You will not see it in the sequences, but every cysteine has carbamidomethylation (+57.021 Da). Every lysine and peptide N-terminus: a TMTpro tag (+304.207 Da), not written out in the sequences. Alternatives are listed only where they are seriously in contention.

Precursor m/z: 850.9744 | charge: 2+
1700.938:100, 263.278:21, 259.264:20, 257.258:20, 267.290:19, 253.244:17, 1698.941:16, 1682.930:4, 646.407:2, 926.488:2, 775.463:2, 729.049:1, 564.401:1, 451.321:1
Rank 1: EIVESCDLK (strong)
Modifications: only the fixed ones; Formula: C61[13C]14H127N13[15N]4O24S; Matched intensity: 47%; Bonds covered: 4 of 8; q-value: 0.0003; Neutral mass: 1699.934 Da; Residues whose order the peaks leave open: E1-V3, S5-D7
Annotation:
1700.938:100 = prec, 263.278:21 = ?, 259.264:20 = ?, 257.258:20 = ?, 267.290:19 = ?, 253.244:17 = ?, 1698.941:16 = ?, 1682.930:4 = ?, 646.407:2 = b3, 926.488:2 = y5, 775.463:2 = ?, 729.049:1 = ?, 564.401:1 = y2, 451.321:1 = y1

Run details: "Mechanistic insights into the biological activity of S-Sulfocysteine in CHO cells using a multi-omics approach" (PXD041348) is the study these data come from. Organism of origin: Cricetulus griseus. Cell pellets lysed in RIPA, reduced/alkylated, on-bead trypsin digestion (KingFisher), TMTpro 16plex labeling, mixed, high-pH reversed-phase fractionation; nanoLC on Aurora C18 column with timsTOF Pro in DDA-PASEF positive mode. Recorded for this sample: run type: fraction series; strain: CHO-K1 GS; material: cells; extract: tryptic peptides, high pH reversed-phase fraction; fraction: fraction 1. The sample was digested using trypsin. Instrument used: timsTOF Pro.